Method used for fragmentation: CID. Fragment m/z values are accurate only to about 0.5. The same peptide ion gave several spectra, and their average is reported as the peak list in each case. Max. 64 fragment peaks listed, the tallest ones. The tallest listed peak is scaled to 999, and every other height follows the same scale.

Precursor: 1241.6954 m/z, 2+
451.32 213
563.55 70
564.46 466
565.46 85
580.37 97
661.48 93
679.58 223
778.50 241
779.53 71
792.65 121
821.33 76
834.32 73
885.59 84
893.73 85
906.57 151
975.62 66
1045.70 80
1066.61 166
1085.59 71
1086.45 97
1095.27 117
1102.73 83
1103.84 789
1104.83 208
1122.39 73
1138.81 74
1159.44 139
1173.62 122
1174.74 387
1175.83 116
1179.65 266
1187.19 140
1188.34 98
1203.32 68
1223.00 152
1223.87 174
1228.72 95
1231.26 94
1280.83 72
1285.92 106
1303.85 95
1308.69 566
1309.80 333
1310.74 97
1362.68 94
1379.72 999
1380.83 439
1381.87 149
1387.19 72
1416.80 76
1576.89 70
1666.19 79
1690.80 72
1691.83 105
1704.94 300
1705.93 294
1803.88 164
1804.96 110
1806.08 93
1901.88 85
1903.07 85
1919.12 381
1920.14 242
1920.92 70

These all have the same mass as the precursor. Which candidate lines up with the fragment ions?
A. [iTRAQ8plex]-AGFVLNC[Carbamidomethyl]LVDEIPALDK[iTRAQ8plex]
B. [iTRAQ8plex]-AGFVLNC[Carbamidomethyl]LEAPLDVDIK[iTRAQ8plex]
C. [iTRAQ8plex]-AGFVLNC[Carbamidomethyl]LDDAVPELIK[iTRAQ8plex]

B fits best. Tally of matched b and y ions: 13 for A, 22 for B and 17 for C.

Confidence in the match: secure
Assigned peaks: 1379.72 (b10) | 1103.84 (y7) | 1308.69 (b9) | 564.46 (y2) | 1380.83 (b10 M+1) | 1174.74 (y8) | 1919.12 (b15) | 1309.80 (b9 M+1) | 1704.94 (b13) | 1705.93 (b13 M+1) | 1179.65 (b8) | 1920.14 (b15 M+1) | 778.50 (y4) | 679.58 (y3 or b4) | 451.32 (y1) | 1104.83 (y7 M+1) | 1066.61 (b7) | 1803.88 (y13 or b14) | 906.57 (b6) | 792.65 (b5) | 1175.83 (y8 M+1) | 580.37 (b3) | 1303.85 (y9) | 1362.68 (b10-NH3) | 661.48 (y3-H2O or b4-H2O) | 565.46 (y2 M+1) | 893.73 (y13-H2O++ or y5) | 1903.07 (y14) | 1416.80 (y10) | 1280.83 (a9) | 1690.80 (y12) | 779.53 (y4 M+1) | 1085.59 (y7-H2O) | 1576.89 (y11)